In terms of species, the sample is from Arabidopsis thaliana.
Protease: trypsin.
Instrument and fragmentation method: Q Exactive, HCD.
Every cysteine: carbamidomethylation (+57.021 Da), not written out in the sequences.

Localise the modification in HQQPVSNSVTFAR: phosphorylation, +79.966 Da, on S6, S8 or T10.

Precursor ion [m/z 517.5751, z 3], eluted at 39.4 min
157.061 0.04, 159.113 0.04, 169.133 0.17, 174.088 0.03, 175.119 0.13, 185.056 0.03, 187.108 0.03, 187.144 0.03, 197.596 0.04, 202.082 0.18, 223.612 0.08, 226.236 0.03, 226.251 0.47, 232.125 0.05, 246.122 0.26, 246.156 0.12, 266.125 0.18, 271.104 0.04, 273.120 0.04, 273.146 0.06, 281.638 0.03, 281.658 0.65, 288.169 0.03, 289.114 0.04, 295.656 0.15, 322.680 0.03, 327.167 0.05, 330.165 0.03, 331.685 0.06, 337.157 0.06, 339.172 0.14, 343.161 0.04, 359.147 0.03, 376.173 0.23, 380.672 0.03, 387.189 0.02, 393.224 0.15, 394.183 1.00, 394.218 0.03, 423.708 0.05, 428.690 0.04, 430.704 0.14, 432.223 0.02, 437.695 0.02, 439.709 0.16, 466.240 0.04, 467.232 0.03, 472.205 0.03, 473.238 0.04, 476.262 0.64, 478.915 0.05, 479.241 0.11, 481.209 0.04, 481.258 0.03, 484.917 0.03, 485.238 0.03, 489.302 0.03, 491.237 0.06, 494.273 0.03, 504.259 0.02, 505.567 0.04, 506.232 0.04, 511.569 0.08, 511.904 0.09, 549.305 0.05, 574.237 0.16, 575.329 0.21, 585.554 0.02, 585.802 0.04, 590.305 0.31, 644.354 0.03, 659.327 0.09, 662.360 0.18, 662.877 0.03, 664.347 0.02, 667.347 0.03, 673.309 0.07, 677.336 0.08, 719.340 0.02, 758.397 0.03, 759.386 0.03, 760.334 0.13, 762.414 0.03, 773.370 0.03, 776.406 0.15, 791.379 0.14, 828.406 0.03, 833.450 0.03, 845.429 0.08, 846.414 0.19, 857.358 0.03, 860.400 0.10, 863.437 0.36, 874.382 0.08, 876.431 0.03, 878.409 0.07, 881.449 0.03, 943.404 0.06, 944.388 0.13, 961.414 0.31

ion(s): b8(2+) at 439.709, y4 at 574.237 and b8 at 878.409 | fits: T10 | does not fit: S8. Looking at b6(2+) at 339.172, b8(2+) at 439.709 and y4 at 574.237, the match is with T10, not with S6. T10 carries the modification: HQQPVSNSVT[Phospho]FAR.

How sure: 99%
Peak identities:
b3: 394.18
y4-H3PO4: 476.26
y8-H3PO4: 863.44
b5: 590.31
y8: 961.41
b4(2+): 246.12
b3-H2O: 376.17
y5-H3PO4: 575.33
internal SN: 202.08
b2: 266.13
y6-H3PO4: 662.36
b8(2+): 439.71
y4: 574.24
y3: 393.22
y7-H3PO4: 776.41
b5(2+): 295.66
b6(2+): 339.17
b7: 791.38
b8-H2O(2+): 430.70
y8-NH3: 944.39
y6: 760.33
y1: 175.12
y2: 246.16
b8-H2O: 860.40
prec-NH3(3+): 511.90
b6-H2O: 659.33
prec-H2O(3+): 511.57
y7: 874.38
b6: 677.34
b8: 878.41
y5: 673.31
y6-H3PO4(2+): 331.69
y5(2+): 337.16
b4: 491.24
y8-H2O: 943.40
y8(2+): 481.21
internal SNS-H2O: 271.10
internal VS-CO: 159.11
b3(2+): 197.60
y7-H2O(2+): 428.69
internal SNS: 289.11
y8-H2O(2+): 472.21
prec-H3PO4(3+): 484.92
y6(2+): 380.67
b7-H2O: 773.37
b6-H2O(2+): 330.17
internal VS: 187.11
y7-NH3: 857.36
internal SN-CO: 174.09
internal PVSNS: 485.24
y5-H3PO4(2+): 288.17
y7(2+): 437.70
b7-H2O(2+): 387.19
y8-H3PO4(2+): 432.22